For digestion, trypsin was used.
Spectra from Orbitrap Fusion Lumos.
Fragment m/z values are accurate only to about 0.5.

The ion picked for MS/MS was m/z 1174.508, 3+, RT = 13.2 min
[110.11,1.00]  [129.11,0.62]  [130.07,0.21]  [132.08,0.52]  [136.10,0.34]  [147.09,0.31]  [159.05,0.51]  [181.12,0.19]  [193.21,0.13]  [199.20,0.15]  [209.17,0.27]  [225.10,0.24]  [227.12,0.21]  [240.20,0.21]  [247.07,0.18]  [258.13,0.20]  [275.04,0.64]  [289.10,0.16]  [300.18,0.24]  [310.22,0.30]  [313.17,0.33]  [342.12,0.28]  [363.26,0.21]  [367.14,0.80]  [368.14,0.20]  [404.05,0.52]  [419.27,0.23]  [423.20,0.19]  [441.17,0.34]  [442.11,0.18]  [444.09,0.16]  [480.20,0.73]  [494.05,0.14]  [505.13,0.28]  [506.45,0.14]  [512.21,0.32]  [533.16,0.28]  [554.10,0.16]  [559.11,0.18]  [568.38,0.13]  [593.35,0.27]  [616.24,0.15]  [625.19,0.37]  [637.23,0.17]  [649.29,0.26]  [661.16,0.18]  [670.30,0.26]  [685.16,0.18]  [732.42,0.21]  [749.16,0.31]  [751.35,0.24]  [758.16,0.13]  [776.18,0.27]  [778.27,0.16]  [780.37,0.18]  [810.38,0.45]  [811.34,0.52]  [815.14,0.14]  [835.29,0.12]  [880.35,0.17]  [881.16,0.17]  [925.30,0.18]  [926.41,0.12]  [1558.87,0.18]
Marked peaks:
- 147.09: y1
- 310.22: y2
- 367.14: y3
- 480.20: y4
- 593.35: y5
- 810.38: y7
- 275.04: b2
- 404.05: b3
- 533.16: b4
- 661.16: b5
- 776.18: b6
- 670.30: b10 2+
- 129.11: y1-H2O
- 758.16: b6-H2O
- 247.07: a2
- 505.13: a4
- 925.30: y8 or b15 2+
- 110.11: H immonium
- 136.10: Y immonium
- 159.05: W immonium
- 368.14: y3 iso1
Top hit: NC[Carbamidomethyl]EEKDYTIWLAHSTDPEDYEDGC[Carbamidomethyl]ILGYK
P(correct): 0.99
Mods: carbamidomethylation on C2 and carbamidomethylation on C24
Monoisotopic mass: 3520.5075 Da
Intensity explained: 47%
Cleavages seen: 12 of 28
Neutral mass: 3520.502 Da